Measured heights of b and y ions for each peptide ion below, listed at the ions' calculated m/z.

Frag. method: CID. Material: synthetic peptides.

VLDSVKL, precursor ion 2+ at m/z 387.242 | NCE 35
132.102/4 = y1+; 213.160/37 = b2+; 260.197/2 = y2+; 321.695/2 = b6++; 328.187/6 = b3+;
359.265/3 = y3+; 415.219/1 = b4+; 446.297/6 = y4+; 514.287/6 = b5+; 561.324/100 = y5+;
642.382/8 = b6+; 674.408/7 = y6+

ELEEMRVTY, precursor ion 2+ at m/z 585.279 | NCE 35
182.081/78 = y1+; 243.134/20 = b2+; 283.129/100 = y2+; 372.177/12 = b3+; 382.197/18 = y3+;
464.216/6 = y7++; 501.219/12 = b4+; 520.758/4 = y8++; 538.298/92 = y4+; 632.260/8 = b5+;
669.339/53 = y5+; 788.361/10 = b6+; 798.381/29 = y6+; 887.429/18 = b7+; 927.424/20 = y7+;
988.477/18 = b8+

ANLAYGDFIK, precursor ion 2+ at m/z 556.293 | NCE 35
186.087/20 = b2+; 260.197/1 = y2+; 299.171/35 = b3+; 370.208/29 = b4+; 371.692/5 = y6++;
407.265/3 = y3+; 463.753/7 = y8++; 520.774/3 = y9++; 522.292/4 = y4+; 533.272/21 = b5+;
579.314/44 = y5+; 590.293/1 = b6+; 705.320/2 = b7+; 742.377/100 = y6+; 813.414/70 = y7+;
852.389/1 = b8+; 926.498/30 = y8+; 965.473/7 = b9+

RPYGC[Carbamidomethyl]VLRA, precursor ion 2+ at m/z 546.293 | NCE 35
254.161/4 = b2+; 317.642/1 = b5++; 359.240/2 = y3+; 367.176/1 = b6++; 417.224/1 = b3+;
423.718/4 = b7++; 458.309/3 = y4+; 468.242/7 = y8++; 474.246/2 = b4+; 501.769/100 = b8++;
618.339/1 = y5+; 634.277/3 = b5+; 675.361/5 = y6+; 733.345/14 = b6+; 838.424/5 = y7+;
846.429/11 = b7+; 935.477/31 = y8+

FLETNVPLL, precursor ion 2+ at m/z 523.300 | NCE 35
245.186/20 = y2+; 261.160/9 = b2+; 342.239/100 = y3+; 390.202/3 = b3+; 441.307/11 = y4+;
491.250/6 = b4+; 555.350/2 = y5+; 605.293/9 = b5+; 656.398/3 = y6+; 704.361/90 = b6+;
785.440/8 = y7+; 801.414/17 = b7+; 914.498/25 = b8+